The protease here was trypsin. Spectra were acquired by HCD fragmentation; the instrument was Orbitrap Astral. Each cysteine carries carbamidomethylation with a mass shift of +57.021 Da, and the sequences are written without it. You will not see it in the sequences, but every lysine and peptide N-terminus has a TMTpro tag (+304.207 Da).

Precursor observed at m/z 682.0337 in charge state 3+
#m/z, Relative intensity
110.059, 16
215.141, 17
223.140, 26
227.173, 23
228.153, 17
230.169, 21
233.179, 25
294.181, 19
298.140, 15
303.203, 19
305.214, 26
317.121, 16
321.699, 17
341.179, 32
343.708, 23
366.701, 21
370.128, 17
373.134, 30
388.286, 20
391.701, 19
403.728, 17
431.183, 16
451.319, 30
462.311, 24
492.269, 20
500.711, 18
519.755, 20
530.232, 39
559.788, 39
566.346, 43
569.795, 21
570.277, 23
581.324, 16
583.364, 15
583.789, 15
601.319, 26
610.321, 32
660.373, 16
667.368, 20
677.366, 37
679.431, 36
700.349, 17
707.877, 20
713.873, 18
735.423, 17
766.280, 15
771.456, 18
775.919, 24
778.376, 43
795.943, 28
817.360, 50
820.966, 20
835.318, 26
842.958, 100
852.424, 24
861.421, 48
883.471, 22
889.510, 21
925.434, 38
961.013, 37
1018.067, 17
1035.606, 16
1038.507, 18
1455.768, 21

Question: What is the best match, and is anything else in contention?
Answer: SAM(+15.99)ADEIQAQLDK
Estimated confidence: 0.99
Other contenders: none

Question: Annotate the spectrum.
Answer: tag ion = 305.21, y1 = 451.32, y2 = 566.35, b3 = 610.32, y3 = 679.43, b5-H2O = 778.38, b6 = 925.43, b7 = 1038.51

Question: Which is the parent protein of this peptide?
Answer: Spectrin beta chain, non-erythrocytic 4 (SPTBN4, Q9H254), residues 2013 to 2025.

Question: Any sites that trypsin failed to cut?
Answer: Zero.

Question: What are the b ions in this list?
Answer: b3, b6 and b7.

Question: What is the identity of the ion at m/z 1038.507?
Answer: m/z 1038.507: b7, the first 7 residues (SAMADEI), charge 1+.